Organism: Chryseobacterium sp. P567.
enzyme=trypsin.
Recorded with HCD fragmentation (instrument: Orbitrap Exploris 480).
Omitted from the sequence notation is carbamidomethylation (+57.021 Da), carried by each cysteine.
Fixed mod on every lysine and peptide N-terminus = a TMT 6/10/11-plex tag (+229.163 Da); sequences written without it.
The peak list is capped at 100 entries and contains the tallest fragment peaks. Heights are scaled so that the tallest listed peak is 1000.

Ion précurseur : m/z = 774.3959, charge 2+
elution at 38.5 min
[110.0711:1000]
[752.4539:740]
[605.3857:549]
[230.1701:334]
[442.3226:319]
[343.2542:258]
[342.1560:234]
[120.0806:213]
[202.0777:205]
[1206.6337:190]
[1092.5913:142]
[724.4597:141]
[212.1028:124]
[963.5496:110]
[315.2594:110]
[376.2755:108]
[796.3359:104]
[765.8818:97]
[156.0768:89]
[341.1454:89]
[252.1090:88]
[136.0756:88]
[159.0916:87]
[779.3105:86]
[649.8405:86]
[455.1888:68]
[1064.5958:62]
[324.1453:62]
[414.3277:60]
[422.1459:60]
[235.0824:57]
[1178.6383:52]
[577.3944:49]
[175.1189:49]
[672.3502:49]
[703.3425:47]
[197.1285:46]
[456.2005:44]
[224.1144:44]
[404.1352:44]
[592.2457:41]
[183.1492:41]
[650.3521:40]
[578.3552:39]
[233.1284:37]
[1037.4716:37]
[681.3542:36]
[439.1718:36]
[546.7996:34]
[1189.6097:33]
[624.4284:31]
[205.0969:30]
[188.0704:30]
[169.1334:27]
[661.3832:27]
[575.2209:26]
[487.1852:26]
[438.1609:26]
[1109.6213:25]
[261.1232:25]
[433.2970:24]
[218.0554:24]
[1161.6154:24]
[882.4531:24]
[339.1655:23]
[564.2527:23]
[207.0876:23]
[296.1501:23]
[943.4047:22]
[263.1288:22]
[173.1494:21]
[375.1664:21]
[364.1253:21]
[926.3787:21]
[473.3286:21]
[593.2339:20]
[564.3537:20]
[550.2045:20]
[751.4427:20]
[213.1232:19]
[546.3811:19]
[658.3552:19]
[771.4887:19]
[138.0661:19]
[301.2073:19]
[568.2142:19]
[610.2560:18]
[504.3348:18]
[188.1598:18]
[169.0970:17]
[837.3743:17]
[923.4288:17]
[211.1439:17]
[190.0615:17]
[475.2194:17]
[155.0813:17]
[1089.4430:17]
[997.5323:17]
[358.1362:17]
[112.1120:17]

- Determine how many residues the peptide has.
  10 amino acid residues.

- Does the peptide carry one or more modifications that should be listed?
  Nope.

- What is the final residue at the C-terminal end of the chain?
  W, tryptophan.

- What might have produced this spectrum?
  LVYFPNENHW
Estimated probability: 99%

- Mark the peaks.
  m/z 205.0969: y1
m/z 342.1560: y2
m/z 456.2005: y3
m/z 796.3359: y6
m/z 943.4047: y7
m/z 343.2542: b1
m/z 442.3226: b2
m/z 605.3857: b3
m/z 752.4539: b4
m/z 963.5496: b6
m/z 1092.5913: b7
m/z 1206.6337: b8
m/z 672.3502: b9^2
m/z 324.1453: y2-H2O
m/z 439.1718: y3-NH3
m/z 568.2142: y4-NH3
m/z 779.3105: y6-NH3
m/z 926.3787: y7-NH3
m/z 1089.4430: y8-NH3
m/z 1189.6097: b8-NH3
m/z 315.2594: a1
m/z 414.3277: a2
m/z 577.3944: a3
m/z 724.4597: a4
m/z 1064.5958: a7
m/z 1178.6383: a8
m/z 765.8818: p-NH3^2
m/z 212.1028: int. PN
m/z 224.1144: int. NH-CO
m/z 252.1090: int. NH
m/z 341.1454: int. PNE
m/z 358.1362: int. NEN
m/z 455.1888: int. PNEN
m/z 592.2457: int. PNENH
m/z 110.0711: imm. H
m/z 120.0806: imm. F
m/z 136.0756: imm. Y
m/z 159.0916: imm. W
m/z 230.1701: tag ion

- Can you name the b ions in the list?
  b1, b2, b3, b4, b6, b7, b8 and b9.

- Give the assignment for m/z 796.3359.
  At m/z 796.3359 the ion is y6, which denotes the last 6 residues (PNENHW), charge 1+.

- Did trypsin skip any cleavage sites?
  No, none.

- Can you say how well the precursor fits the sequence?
  Error in ppm: +0.1 (calculated m/z 774.3959).